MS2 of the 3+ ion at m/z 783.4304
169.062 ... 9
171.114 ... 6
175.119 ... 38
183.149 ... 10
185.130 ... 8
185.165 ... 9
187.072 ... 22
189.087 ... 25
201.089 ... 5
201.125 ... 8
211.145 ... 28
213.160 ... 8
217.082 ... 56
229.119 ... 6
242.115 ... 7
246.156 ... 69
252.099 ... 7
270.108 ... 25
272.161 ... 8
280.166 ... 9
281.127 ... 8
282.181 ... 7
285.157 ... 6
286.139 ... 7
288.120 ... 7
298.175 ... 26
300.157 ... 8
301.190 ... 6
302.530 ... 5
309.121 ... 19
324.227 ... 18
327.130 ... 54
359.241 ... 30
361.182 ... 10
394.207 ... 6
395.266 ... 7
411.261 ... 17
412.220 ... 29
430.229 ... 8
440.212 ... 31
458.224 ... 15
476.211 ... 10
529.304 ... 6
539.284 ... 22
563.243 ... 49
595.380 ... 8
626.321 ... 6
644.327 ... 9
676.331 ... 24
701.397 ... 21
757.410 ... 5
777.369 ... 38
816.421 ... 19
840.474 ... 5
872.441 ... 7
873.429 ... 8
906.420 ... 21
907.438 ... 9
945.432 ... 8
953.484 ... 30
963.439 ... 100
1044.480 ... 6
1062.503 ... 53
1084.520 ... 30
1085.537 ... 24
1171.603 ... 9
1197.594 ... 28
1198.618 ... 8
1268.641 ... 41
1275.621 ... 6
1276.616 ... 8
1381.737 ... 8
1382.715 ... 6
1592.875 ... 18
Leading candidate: EGTGLVISPLIALMHDQVDALR
Match probability: 99%
Modified residues: none; Chemical formula: C103H174N28O32S; Calculated monoisotopic mass: 2347.2570 Da; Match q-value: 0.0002; Order not shown by the fragments: E1-G2, G4-L5, V6-S8, P9-L10, Q17-D19, A20-L21
Assignments:
169.062	b2-H2O
175.119	y1
187.072	b2
229.119	y4-NH3++
270.108	b3-H2O
272.161	TGL internal
280.166	ISP-H2O internal
286.139	VDA internal
288.120	b3
298.175	ISP internal
300.157	DAL internal
324.227	PLI internal
327.130	b4-H2O
359.241	y3
395.266	PLIA internal
411.261	ISPL internal
430.229	a5
440.212	b5-H2O
458.224	b5
539.284	b6-H2O
626.321	y11-NH3++
701.397	y6
757.410	b8
816.421	y7
953.484	y8
1084.520	y9
1197.594	y10
1268.641	y11
1381.737	y12

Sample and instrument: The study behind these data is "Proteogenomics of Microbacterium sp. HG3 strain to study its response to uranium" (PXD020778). Sample source (organism): Microbacterium sp. Recorded for this sample: strain: HG3. The digest was prepared with trypsin. Spectra from Q Exactive HF.